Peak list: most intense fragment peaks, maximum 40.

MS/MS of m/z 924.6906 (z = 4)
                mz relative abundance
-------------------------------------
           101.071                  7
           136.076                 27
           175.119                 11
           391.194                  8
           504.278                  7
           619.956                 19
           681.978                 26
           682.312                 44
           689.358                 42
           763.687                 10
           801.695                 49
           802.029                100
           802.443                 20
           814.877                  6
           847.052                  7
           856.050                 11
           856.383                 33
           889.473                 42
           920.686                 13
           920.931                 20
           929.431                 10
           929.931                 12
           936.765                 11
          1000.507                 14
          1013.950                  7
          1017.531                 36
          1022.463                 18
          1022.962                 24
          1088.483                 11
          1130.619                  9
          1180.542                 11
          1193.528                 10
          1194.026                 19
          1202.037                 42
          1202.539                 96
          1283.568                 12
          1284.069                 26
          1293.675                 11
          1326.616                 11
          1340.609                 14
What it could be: {"[+229.1629]-TRPGC[+57.0215]EQEAAC[+57.0215]RPDADMLDYLQSLGQISER": "90%"}
Formula: C149[13C]4H248N45[15N]O54S3
Monoisotopic mass: 3694.7341 Da
Error: -0.2 ppm
Taxon: Felis catus
Labelled peaks: 802.029 b19+++ isotope, 1202.539 b19++ isotope, 801.695 b19+++, 682.312 b16+++ isotope, 689.358 y6, 1202.037 b19++, 889.473 y8, 1017.531 y9, 136.076 immonium Y, 681.978 b16+++, 1284.069 b20++ isotope, 1022.962 b16++ isotope, 802.443 y7, 1194.026 b19-NH3++ isotope, 619.956 b14+++, 1022.463 b16++, 1000.507 y9-NH3, 1283.568 b20++, 929.931 b14++ isotope, 1293.675 y11, 175.119 y1, 856.050 b20+++, 1193.528 b19-NH3++, 929.431 b14++, 1130.619 y10, 391.194 y3, 1013.950 b16-NH3++, 504.278 y4, 101.071 immonium Q, 814.877 b12-NH3++

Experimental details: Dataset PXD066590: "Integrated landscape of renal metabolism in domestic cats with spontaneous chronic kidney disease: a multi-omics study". The sample is from Felis catus. Conditions of this sample: material: kidney cortex. Digested with trypsin. Mass spectrometer used: Orbitrap Fusion Lumos.